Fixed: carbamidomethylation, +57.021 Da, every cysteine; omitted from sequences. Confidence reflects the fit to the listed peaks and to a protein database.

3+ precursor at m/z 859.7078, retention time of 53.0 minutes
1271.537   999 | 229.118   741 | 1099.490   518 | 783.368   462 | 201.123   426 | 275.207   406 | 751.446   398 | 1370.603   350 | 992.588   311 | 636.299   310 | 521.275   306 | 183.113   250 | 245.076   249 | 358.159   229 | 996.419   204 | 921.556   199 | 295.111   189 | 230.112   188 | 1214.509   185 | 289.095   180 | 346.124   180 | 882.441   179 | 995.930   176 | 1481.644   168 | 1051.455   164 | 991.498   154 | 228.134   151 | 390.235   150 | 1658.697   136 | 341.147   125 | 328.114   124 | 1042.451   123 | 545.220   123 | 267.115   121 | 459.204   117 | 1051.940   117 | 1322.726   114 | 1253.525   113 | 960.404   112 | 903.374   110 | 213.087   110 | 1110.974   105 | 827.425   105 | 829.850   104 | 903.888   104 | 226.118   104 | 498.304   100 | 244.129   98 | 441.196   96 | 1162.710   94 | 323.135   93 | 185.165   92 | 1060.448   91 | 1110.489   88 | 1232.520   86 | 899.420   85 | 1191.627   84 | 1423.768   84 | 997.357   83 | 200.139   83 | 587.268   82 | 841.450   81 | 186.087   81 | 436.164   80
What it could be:
1. IDETQANFCQVGN[+0.9840]GCVFDMDKK | confident, 99%
Explained intensity: 69%; From protein: Global transcriptional regulator CodY (codY, Q2RJP4); Position in protein: 86-107; Organism: Moorella thermoacetica; Precursor neutral mass: 2576.102 Da; Order not fixed by the main ion series: C9-Q10
Assignments: 186.087 = internal AN | 200.139 = internal QV-CO | 201.123 = a2 | 228.134 = internal QV | 229.118 = b2 | 230.112 = internal TQ | 244.129 = internal DK | 245.076 = internal DE | 275.207 = y2 | 289.095 = internal CQ | 328.114 = internal DET-H2O | 346.124 = internal DET | 358.159 = b3 | 390.235 = y3 | 436.164 = internal FCQ | 441.196 = b4-H2O | 459.204 = b4 | 521.275 = y4 | 587.268 = b5 | 636.299 = y5 | 783.368 = y6 | 829.850 = y14^2 | 882.441 = y7 | 903.374 = y15^2 | 960.404 = y16^2 | 995.930 = y17^2 | 1042.451 = y8 | 1051.455 = y18-NH3^2 | 1099.490 = y9 | 1110.489 = y19^2 | 1214.509 = y10 | 1232.520 = y21^2 | 1253.525 = y11-H2O | 1271.537 = y11 | 1370.603 = y12 | 1481.644 = y13-NH3 | 1658.697 = y14

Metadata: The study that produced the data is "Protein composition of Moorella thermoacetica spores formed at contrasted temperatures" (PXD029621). Species: Moorella thermoacetica ATCC 39073. Proteins were digested with trypsin. MS instrument: Exactive Plus | fragmentation: HCD.